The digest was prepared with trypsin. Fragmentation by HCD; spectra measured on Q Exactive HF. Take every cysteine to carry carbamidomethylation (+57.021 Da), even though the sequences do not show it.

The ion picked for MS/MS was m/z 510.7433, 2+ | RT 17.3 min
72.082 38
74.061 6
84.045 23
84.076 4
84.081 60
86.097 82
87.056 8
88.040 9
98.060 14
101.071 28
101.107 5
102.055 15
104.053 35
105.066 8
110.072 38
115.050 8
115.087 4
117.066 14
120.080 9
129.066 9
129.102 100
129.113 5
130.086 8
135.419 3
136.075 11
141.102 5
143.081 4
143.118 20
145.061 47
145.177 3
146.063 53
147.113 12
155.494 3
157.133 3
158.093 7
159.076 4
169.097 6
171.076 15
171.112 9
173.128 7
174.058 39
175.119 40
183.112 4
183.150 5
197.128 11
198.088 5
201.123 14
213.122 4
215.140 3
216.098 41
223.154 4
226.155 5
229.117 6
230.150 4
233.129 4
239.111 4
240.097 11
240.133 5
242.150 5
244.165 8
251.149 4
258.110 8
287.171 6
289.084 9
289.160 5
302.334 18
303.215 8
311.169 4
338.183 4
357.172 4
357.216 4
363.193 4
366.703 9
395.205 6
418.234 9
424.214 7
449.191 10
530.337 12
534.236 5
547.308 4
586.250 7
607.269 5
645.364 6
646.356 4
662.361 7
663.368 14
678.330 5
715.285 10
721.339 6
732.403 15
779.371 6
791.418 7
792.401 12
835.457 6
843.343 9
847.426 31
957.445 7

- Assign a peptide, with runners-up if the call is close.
  (ac)-MDSDNIKR
P(correct): 0.99

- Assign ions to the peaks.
  L/I immonium (86.097), K-NH3 immonium (84.081), a1 (146.063), y1 (175.119), b1 (174.058), M immonium (104.053), y7 (847.426), y6 (732.403), y4 (530.337), b2 (289.084), y6++ (366.703), D immonium (88.040), N immonium (87.056), y2 (303.215), y1-NH3 (158.093), y7++ (424.214), y5 (645.364), K immonium (101.107), R immonium (129.113)

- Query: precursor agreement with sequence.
  The expected m/z is 510.7426, making the error +1.4 ppm.

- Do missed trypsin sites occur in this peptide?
  Missed after K7; count 1.

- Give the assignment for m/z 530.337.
  The ion y4 accounts for m/z 530.337: the last 4 residues (NIKR), charge 1+.